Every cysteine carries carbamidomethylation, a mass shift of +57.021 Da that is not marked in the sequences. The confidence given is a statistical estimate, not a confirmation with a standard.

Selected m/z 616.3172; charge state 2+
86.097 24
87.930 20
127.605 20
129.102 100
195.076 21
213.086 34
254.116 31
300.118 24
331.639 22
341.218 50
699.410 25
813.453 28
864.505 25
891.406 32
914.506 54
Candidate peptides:
  [+42.0106]-STSTNTTRPPK, probability 90%
Elemental formula: C50H86N16O20 | Monoisotopic mass: 1230.6204 Da | Bonds covered: 4 of 10 | Source protein: DNA/RNA-binding protein Alba (albA, A0A060HMU9) | Location: 2-12 | Species: Nitrososphaera viennensis | Neutral mass: 1230.620 Da | Order not fixed by the main ion series: S1-S3, T6-R8, P9-K11
Annotated peaks:
  341.218 y3
  699.410 y6
  813.453 y7
  914.506 y8
  891.406 b8
  129.102 y1-H2O
  213.086 b2-H2O
  300.118 b3-H2O

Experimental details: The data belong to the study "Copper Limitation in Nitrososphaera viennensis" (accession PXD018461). Material from Nitrososphaera viennensis EN76 was analysed. The sample: strain: EN76; material: cells; treatment: copper limitation (TETA chelator); time: 13 days; extract: TRIzol protein extract. The proteins underwent trypsin digestion. The experiment used Q Exactive Plus as its mass spectrometer. Note that fragments of known charge are reported as if singly charged.